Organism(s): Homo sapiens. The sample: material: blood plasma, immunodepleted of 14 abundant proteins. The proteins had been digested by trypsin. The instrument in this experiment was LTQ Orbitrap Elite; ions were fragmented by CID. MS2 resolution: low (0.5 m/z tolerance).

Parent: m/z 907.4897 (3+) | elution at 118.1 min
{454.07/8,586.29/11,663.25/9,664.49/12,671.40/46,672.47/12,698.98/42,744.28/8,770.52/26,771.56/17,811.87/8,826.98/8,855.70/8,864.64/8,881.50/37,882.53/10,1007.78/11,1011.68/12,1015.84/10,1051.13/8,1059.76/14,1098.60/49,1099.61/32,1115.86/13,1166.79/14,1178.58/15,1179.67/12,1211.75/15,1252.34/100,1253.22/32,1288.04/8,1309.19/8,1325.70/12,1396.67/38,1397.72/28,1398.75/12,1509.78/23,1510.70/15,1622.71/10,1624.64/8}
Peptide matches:
#1 [Formyl]-VDFTLSSERDFALLSLQVPLKDAK | 70%
#2 VDFT[Formyl]LSSERDFALLSLQVPLKDAK | 15%
#3 another sequence or form | 15%
Precursor neutral mass: 2719.447 Da
Assigned peaks for the first candidate: 586.29 b5-H2O; 663.25 y12++ or b11++; 671.40 y6; 672.47 y6 isotope; 744.28 y20+++; 770.52 y7; 811.87 b14++; 826.98 y22+++; 855.70 b15++; 881.50 y8-NH3; 882.53 y8-NH3 isotope; 1011.68 y9; 1015.84 y18++; 1098.60 y10; 1099.61 y10 isotope; 1115.86 y20++; 1178.58 b10; 1179.67 b10 isotope; 1211.75 y11; 1252.34 b22++; 1325.70 b11; 1396.67 b12; 1397.72 b12 isotope; 1509.78 b13; 1510.70 b13 isotope; 1622.71 b14